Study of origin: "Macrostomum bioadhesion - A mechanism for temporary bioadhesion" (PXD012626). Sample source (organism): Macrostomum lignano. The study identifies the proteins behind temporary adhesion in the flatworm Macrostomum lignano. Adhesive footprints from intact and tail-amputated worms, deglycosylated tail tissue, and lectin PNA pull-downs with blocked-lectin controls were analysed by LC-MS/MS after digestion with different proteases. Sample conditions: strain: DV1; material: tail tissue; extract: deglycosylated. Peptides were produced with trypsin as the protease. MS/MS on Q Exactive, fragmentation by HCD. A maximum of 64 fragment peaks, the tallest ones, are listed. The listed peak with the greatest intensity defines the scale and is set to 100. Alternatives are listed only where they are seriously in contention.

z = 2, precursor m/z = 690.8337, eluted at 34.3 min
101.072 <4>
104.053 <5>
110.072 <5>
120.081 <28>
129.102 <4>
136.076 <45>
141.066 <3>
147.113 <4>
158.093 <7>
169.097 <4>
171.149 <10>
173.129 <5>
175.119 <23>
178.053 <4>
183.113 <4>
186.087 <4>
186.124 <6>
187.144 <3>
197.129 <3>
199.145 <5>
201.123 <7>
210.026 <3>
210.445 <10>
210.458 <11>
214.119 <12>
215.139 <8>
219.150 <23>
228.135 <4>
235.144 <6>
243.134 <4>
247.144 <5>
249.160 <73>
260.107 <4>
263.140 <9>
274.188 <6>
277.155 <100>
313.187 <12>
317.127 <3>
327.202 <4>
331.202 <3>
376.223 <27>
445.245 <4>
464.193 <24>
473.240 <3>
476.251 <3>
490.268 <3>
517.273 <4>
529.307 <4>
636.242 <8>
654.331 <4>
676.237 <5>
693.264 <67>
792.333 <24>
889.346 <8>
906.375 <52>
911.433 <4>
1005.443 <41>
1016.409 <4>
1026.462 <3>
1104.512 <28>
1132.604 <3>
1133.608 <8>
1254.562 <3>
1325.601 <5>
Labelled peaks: 175.119 = y1 +R, 464.193 = y3 +C[Carbamidomethyl]E, 636.242 = y5 +GD, 693.264 = y6 +G, 792.333 = y7 +V, 906.375 = y8 +N, 1005.443 = y9 +V, 1104.512 = y10 +V, 277.155 = b2 +IY, 376.223 = b3 +V, 158.093 = y1-NH3, 676.237 = y6-NH3, 889.346 = y8-NH3, 249.160 = a2, 171.149 = internal VV-CO, 186.124 = internal VN-CO, 199.145 = internal VV, 214.119 = internal VN, 235.144 = internal YV-CO, 263.140 = internal YV, 313.187 = internal VVN, 476.251 = internal YVVN, 136.076 = immonium Y
Proposed peptide: IYVVNVGGDC[Carbamidomethyl]ER
Chance of being right: 0.99
Elemental formula: C58H93N17O20S
Calculated monoisotopic mass: 1379.6503 Da
Error: +1.8 ppm
Precursor neutral mass: 1379.653 Da
Order not fixed by the main ion series: I1-Y2, G8-D9, C10-E11